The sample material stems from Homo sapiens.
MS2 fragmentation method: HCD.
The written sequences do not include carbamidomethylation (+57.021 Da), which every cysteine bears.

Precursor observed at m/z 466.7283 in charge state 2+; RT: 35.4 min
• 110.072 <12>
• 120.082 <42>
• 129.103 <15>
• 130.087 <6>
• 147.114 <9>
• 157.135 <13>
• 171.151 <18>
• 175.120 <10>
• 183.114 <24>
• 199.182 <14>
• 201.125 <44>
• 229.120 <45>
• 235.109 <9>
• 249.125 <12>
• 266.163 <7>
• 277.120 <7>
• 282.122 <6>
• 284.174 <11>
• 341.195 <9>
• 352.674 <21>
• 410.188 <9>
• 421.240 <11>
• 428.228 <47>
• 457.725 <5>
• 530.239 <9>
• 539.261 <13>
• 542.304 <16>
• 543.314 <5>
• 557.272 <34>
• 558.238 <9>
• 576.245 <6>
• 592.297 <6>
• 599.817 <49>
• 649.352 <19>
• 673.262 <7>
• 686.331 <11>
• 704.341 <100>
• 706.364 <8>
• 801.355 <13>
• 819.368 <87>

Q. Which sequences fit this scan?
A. LDFESGHK
How sure: 0.99

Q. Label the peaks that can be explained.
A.
704.341 y6
819.368 y7
428.228 y4
229.120 b2
201.125 a2
120.082 immonium F
557.272 y5
352.674 y6++
129.103 y1-H2O
801.355 y7-H2O
539.261 y5-H2O
110.072 immonium H
249.125 FE-CO internal
284.174 y2
686.331 y6-H2O
147.114 y1
410.188 y7++
341.195 y3
277.120 FE internal
266.163 y2-H2O
282.122 SGH internal
130.087 y1-NH3
457.725 precursor-H2O++